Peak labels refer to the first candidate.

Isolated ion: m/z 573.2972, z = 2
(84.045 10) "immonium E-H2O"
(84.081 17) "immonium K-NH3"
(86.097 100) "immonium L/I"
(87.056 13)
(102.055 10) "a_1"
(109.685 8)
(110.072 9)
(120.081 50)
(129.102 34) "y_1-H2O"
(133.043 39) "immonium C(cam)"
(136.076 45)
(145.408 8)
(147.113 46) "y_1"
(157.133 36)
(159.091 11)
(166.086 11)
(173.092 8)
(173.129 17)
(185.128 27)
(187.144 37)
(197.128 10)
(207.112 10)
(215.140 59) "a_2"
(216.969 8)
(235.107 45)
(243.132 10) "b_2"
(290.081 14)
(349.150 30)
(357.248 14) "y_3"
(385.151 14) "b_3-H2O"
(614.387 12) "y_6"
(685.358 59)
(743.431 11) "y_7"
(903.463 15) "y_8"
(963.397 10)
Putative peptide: EIC(cam)EVGTPIK
Est. probability: 99%
Modified residues: carbamidomethylation on C3
Molecular formula: C49H84N12O17S
Explained intensity: 46%
Bond coverage: 5 of 9
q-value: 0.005
Protein: MIR domain-containing protein (THAPSDRAFT_30971, B8BQW2)
Location: 62-71
Observed mass: 1144.580 Da
Order not shown by the fragments: E1-I2, V5-T7, P8-I9

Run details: Sample details: organism: Thalassiosira pseudonana; strain: CCMP1335; material: whole cells; treatment: zinc added (no cobalt); time: log phase; medium: EDTA-buffered trace metal seawater medium. Cleavage enzyme: trypsin. Mass spectrometer used: Q Exactive.